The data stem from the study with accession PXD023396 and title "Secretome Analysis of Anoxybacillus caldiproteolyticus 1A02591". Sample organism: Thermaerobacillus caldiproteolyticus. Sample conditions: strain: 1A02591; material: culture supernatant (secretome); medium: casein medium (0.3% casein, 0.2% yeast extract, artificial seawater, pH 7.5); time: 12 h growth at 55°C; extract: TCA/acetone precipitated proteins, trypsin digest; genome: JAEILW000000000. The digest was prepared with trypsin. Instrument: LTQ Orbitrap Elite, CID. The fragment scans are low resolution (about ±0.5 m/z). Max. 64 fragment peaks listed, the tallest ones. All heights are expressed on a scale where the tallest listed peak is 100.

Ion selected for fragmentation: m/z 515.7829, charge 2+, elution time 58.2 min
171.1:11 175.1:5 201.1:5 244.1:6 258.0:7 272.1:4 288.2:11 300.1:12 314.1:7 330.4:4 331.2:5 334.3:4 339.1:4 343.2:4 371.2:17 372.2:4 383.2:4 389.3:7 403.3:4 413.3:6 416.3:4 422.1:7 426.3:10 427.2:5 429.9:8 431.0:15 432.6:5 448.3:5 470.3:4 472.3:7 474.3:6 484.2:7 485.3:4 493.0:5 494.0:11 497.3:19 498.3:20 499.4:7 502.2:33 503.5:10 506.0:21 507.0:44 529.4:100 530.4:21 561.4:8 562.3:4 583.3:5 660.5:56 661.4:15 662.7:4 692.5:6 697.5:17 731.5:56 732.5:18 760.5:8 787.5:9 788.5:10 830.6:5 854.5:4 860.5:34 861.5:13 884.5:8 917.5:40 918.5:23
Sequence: IGEAMPTALK, probability 99%
Calculated mass: 1029.5529 Da | Precursor error: -1.6 ppm | Protein match: L-serine dehydratase (HNR31_000800, A0A7W0BXX5) | Residues: 257-266 | Taxon: Thermaerobacillus caldiproteolyticus | Observed mass: 1029.551 Da | Order not fixed by the main ion series: P6-T7, A8-L9
Fragment matches: b2 (171.1), b3 (300.1), y3 (331.2), a4 (343.2), b4 (371.2), b4 M+1 (372.2), y8^2+ (431.0), a5 (474.3), b5-18 (484.2), b5 (502.2), parent-18^2+ (507.0), y5 (529.4), y5 M+1 (530.4), y6 (660.5), y6 M+1 (661.4), y7 (731.5), y7 M+1 (732.5), y8 (860.5), y8 M+1 (861.5), b9 (884.5), y9 (917.5), y9 M+1 (918.5)